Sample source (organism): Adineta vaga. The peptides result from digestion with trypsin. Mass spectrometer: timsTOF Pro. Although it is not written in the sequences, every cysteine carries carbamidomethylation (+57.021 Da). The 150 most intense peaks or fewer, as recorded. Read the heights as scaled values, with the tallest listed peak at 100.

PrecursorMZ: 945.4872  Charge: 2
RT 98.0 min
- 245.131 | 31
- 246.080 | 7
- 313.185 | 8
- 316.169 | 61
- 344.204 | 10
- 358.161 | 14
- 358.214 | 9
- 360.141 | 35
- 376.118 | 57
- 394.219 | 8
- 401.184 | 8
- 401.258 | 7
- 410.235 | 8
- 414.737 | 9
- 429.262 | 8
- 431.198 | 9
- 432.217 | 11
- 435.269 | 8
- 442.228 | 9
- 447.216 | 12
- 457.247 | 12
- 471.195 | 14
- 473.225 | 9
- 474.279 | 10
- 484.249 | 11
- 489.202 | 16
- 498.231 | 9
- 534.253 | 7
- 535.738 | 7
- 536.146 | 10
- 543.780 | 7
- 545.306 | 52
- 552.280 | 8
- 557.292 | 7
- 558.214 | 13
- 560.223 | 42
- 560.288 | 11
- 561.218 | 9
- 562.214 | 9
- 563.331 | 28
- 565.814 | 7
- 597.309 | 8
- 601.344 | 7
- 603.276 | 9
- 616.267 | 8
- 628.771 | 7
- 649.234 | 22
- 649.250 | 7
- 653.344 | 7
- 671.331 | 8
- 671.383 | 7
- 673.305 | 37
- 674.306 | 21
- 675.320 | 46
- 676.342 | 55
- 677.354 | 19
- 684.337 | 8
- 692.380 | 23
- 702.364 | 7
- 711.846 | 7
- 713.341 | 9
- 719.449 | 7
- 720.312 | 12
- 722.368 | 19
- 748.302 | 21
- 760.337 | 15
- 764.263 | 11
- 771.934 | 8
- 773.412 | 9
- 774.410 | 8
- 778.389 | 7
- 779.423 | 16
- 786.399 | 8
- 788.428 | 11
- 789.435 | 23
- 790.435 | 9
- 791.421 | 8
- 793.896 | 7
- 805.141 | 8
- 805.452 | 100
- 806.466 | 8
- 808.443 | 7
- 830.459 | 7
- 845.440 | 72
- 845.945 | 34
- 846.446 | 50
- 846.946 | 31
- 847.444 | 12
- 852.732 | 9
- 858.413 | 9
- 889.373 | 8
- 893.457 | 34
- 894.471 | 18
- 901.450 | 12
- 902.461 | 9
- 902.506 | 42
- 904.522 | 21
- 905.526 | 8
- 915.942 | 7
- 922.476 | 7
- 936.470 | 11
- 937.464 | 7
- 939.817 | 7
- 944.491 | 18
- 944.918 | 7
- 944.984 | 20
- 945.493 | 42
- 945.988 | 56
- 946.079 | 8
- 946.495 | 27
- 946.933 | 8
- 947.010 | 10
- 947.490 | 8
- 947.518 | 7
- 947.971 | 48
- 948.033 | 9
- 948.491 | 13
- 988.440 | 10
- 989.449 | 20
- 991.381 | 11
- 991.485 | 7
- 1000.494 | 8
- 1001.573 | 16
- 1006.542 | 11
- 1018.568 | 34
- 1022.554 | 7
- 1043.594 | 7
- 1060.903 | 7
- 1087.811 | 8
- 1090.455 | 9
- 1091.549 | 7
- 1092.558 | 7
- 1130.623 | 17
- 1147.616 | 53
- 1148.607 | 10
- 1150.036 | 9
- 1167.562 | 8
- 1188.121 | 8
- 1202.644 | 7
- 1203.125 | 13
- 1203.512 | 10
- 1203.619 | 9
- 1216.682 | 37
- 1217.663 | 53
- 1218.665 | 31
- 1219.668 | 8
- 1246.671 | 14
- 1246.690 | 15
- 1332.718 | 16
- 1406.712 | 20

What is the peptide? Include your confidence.
- AEPMMISEVLLMLEQR, near certain

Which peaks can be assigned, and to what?
int LLM: 358.214
int PMM: 360.141
y3: 432.217
int PMMI: 473.225
y4: 545.306
y9-NH3(2+): 557.292
b5: 560.223
y9(2+): 565.814
b6: 673.305
b6 isotope: 674.306
y5: 676.342
b7: 760.337
y6: 789.435
y6 isotope: 790.435
y14(2+): 845.440
y14(2+) isotope: 845.945
y14(2+) 2nd isotope: 846.446
y14(2+) 3rd isotope: 846.946
b8: 889.373
y15-NH3(2+): 901.450
y7: 902.506
precursor-H2O(2+): 936.470
b9: 988.440
y8: 1001.573
y9: 1130.623
y10: 1217.663
y10 isotope: 1218.665
y10 2nd isotope: 1219.668
Likely co-fragmented peptide: LMAIMDPLLNTGFLWR, 2+, precursor 946.01. Ions: b2 245.131, b3 316.169, y3 474.279, b6 675.320, y6 779.423, y7 893.457, y8 1006.542, y10 1216.682